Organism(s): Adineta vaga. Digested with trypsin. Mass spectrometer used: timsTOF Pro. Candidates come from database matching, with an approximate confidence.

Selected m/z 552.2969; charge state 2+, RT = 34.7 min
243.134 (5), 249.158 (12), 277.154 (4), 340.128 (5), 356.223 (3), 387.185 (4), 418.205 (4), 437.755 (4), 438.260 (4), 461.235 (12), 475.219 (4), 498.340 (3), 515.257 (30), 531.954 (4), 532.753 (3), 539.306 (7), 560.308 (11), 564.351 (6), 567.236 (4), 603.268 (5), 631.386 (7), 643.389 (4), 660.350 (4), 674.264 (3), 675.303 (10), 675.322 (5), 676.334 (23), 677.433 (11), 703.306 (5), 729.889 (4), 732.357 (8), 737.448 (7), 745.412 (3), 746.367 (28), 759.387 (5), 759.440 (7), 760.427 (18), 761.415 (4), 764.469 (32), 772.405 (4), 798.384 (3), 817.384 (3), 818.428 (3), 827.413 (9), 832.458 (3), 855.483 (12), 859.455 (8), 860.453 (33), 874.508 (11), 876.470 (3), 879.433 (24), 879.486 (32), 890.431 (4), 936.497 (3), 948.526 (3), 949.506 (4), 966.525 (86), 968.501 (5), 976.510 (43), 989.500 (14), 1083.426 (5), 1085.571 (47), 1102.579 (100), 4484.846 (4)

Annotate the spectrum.
y4 = 564.351, y5 = 677.433, y6 = 764.469, y7 = 879.486, y8 = 966.525, b3 = 340.128, b6 = 703.306, y8-H2O = 948.526, y8-NH3 = 949.506, b7-H2O = 798.384

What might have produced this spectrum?
HSDSLYLLR
Confidence: 0.99